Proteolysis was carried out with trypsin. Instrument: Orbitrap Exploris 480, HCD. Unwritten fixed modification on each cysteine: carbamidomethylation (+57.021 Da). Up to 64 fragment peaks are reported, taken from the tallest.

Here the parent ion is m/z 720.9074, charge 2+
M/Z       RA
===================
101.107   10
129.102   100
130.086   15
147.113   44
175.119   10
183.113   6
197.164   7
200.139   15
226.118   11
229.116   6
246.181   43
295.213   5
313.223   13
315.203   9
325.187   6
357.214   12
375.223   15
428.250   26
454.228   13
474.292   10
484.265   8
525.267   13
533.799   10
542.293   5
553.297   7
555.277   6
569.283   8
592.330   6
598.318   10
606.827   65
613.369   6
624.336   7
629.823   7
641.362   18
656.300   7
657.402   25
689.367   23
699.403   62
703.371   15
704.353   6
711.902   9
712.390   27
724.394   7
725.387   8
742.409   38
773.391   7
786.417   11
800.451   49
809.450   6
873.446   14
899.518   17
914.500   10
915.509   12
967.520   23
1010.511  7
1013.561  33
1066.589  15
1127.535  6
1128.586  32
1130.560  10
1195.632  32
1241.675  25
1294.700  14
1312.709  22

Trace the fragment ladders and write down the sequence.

The precursor's neutral mass is 1439.800 Da, given m/z 720.9074 and charge 2+.

The y series goes from the C-terminus, and its starting value is water plus a proton (19.018):
y1 147.113: +128.095 = K
y2 246.181: +99.068 = V
y3 375.223: +129.042 = E
y4 474.292: +99.069 = V
y6 699.403: +225.111 = a gap, perhaps P + Q
y7 800.451: +101.048 = T
y8 899.518: +99.067 = V
y9 1013.561: +114.043 = N
y10 1128.586: +115.025 = D
y11 1241.675: +113.089 = L/I
y12 1312.709: +71.034 = A
Step from the final y ion to the whole peptide (MH+): 128.10 = K

Take a proton (1.007) as the start and read the b series from the N-terminus:
b2 200.139: +199.132 = a gap, perhaps A + K
b3 313.223: +113.084 = L/I
b4 428.250: +115.027 = D
b5 542.293: +114.043 = N
b6 641.362: +99.069 = V
b7 742.409: +101.047 = T
b9 967.520: +225.111 = a gap, perhaps P + Q
b10 1066.589: +99.069 = V
b11 1195.632: +129.043 = E
b12 1294.700: +99.068 = V
From the last b ion up to MH+ less water: 128.10 = K

These singly charged ions give only part of the sequence: KALDNVT(225.111 Da)VEVK. Mass does not tell L from I, so L stands for either.

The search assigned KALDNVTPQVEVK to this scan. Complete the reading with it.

- PQ: calculated 225.111, observed 225.111
Total: 1439.798 Da calculated, 1439.800 Da from the precursor.

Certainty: 0.99
Interpreted peaks:
101.107: a1
129.102: y1-18
130.086: y1-17
147.113: y1
183.113: b2-17
200.139: b2
226.118: internal-PQ
229.116: internal-LD
246.181: y2
295.213: b3-18
313.223: b3
325.187: internal-PQV
357.214: y3-18
375.223: y3
428.250: b4
454.228: internal-PQVE
474.292: y4
484.265: b9^2
525.267: b5-17
533.799: b10^2
542.293: b5
553.297: internal-PQVEV
598.318: b11^2
613.369: a6
624.336: b6-17
641.362: b6
699.403: y6
711.902: precursor-18^2
712.390: precursor-17^2
724.394: b7-18
725.387: b7-17
742.409: b7
800.451: y7
899.518: y8
967.520: b9
1013.561: y9
1066.589: b10
1128.586: y10
1195.632: b11
1241.675: y11
1294.700: b12
1312.709: y12
Another precursor seems to contribute: VGGAFHSPLM(+15.99)NPAK (2+), giving y3 315.203, b6 569.283, y6 689.367, y7 786.417, y8 873.446, y9 1010.511, b11 1127.535